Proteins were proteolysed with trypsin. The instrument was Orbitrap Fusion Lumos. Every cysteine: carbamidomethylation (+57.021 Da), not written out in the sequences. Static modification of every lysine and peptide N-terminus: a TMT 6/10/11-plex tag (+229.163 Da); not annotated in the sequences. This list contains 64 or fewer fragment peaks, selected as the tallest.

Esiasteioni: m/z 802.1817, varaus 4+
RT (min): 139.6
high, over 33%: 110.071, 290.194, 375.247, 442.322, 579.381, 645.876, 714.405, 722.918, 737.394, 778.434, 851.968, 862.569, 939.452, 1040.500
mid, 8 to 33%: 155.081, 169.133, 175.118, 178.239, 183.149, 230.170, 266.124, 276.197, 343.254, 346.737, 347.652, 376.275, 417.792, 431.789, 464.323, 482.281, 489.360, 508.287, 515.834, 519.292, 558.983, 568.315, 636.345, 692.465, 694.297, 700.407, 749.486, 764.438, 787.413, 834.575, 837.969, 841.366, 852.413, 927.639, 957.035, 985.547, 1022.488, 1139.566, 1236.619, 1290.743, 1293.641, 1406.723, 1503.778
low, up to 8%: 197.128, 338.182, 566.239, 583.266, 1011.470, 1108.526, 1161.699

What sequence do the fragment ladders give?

The precursor, m/z 802.1817 with charge state 4+, has neutral mass 3204.698 Da.

With water plus a proton (19.018) as the starting point, the y ladder from the C-terminus reads:
y1 175.118: +156.100 = R
y2 338.182: +163.064 = Y
y4 508.287: +170.105 = a gap that fits A + V, or G + L/I (order open)
y5 636.345: +128.058 = Q
y6 737.394: +101.049 = T
y7 852.413: +115.019 = D
y8 939.452: +87.039 = S
y9 1040.500: +101.048 = T
y10 1139.566: +99.066 = V
y11 1236.619: +97.053 = P
y12 1293.641: +57.022 = G
y13 1406.723: +113.082 = L/I
y14 1503.778: +97.055 = P
Subtracting the last y ion from MH+: 1701.93 = a stretch that the mass alone does not identify

The b-ion series, read from the N-terminus, with a start of 1.007 (one proton):
b1 343.254: +342.247 = L/I with the terminal +229.16
b2 442.322: +99.068 = V
b3 579.381: +137.059 = H
b4 692.465: +113.084 = L/I
b5 749.486: +57.021 = G
b6 862.569: +113.083 = L/I
b 1161.699: +299.130 = a stretch that the mass alone does not identify
b 1290.743: +129.044 = E

Across the two ladders, b 1290.743 to the complement of y 1503.778: 412.19 = a stretch that the mass alone does not identify

Partial sequence: LVHLGL{299.130}E{412.19}PLGPVTSDTQ{170.105}YR. L is written for L/I.

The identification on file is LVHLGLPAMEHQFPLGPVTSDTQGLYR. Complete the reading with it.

299.130 Da is PAM, whose residues add up to 299.130.
412.19 Da is HQF, whose residues add up to 412.186.
170.105 Da is GL, whose residues add up to 170.106.
Calculated mass 3204.696 Da; observed 3204.698 Da.

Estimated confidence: 0.99
Interpreted peaks:
110.07 → imm. H
155.08 → int. GP
169.13 → int. PV-CO
175.12 → y1
197.13 → int. PV
230.17 → whole tag
266.12 → int. HQ
290.19 → b3++
338.18 → y2
343.25 → b1
346.74 → b4++
375.25 → b5++
431.79 → b6++
442.32 → b2
508.29 → y4
515.83 → b8++
519.29 → b12+++
566.24 → int. PAMEH
568.32 → b13+++
579.38 → b3
636.35 → y5
645.88 → b10++
692.47 → b4
694.30 → int. PAMEHQ
714.41 → b11++
737.39 → y6
749.49 → b5
778.43 → b12++
834.58 → a6
851.97 → b13++
852.41 → y7
862.57 → b6
939.45 → y8
957.04 → b15++
985.55 → b16++
1022.49 → y9-H2O
1040.50 → y9
1139.57 → y10
1161.70 → b9
1236.62 → y11
1290.74 → b10
1293.64 → y12
1406.72 → y13
1503.78 → y14